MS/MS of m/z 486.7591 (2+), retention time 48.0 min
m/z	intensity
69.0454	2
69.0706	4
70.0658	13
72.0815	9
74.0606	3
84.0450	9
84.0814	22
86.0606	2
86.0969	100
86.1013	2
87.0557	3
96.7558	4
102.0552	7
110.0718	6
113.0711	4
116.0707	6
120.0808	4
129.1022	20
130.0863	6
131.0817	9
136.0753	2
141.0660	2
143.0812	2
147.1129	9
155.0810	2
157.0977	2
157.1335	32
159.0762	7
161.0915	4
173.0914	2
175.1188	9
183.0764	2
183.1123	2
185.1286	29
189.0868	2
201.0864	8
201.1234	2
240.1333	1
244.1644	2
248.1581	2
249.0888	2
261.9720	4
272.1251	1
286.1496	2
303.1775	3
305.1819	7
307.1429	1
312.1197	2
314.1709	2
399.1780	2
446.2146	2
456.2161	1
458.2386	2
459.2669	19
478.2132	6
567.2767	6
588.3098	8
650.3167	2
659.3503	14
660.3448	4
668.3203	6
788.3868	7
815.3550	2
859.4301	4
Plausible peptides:
1. IAEAEGVQR (confidence 0.99)
Formula: C40H69N13O15
Explained intensity: 62%
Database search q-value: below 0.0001
Neutral mass: 971.504 Da
Peak annotations: 175.12 = y1, 303.18 = y2, 459.27 = y4, 588.31 = y5, 659.35 = y6, 788.39 = y7, 859.43 = y8, 185.13 = b2, 314.17 = b3, 286.15 = y2-NH3, 157.13 = a2, 129.10 = internal GV-CO, 157.10 = internal GV, 173.09 = internal AE-CO, 183.08 = internal AE-H2O, 201.09 = internal AE, 272.13 = internal AEA, 72.08 = immonium V, 84.05 = immonium E-H2O, 86.10 = immonium L/I, 102.06 = immonium E

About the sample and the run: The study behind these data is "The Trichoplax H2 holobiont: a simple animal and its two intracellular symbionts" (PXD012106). In terms of species, the sample is from Trichoplax sp. H2. Proteins were proteolysed with trypsin. Precursors were fragmented using HCD; instrument: Q Exactive.